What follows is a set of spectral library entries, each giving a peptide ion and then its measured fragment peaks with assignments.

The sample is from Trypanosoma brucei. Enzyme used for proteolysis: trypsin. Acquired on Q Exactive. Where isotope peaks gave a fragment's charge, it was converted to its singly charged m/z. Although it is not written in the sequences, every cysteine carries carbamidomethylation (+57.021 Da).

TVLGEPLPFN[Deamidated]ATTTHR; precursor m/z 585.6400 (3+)
101.072 9, 102.055 14 [Imm-E], 110.072 8 [Imm-H], 115.087 8, 116.071 4, 120.081 57 [Imm-F], 129.103 19, 136.076 24,
143.118 6, 147.113 8, 155.082 5, 157.134 5, 159.092 5, 169.134 6, 171.113 14, 171.149 8,
173.129 65 [a2], 175.119 20 [y1], 183.149 22, 185.166 11, 186.124 4, 187.072 5, 197.129 11, 199.108 7,
201.124 30 [b2], 211.144 13, 213.161 5, 215.139 6, 217.134 13, 226.118 18, 245.128 9, 262.152 21,
284.124 7 [int. GEP], 300.155 6 [int. LGE], 333.188 6, 339.201 5, 358.209 8, 375.236 5, 397.207 5 [int. LGEP], 478.275 5,
480.256 19, 484.256 5, 514.262 5, 577.310 97, 587.314 13, 591.366 6, 615.323 11 [y5], 674.258 6,
686.370 29, 776.415 5, 787.346 8, 801.387 43 [y7], 825.351 7, 838.421 5, 872.469 14, 947.451 8,
948.454 14 [y8], 955.465 5, 973.516 9, 974.505 5, 1045.508 100 [y9], 1070.567 13, 1187.692 28, 1255.643 7 [y11]
Probability: 0.99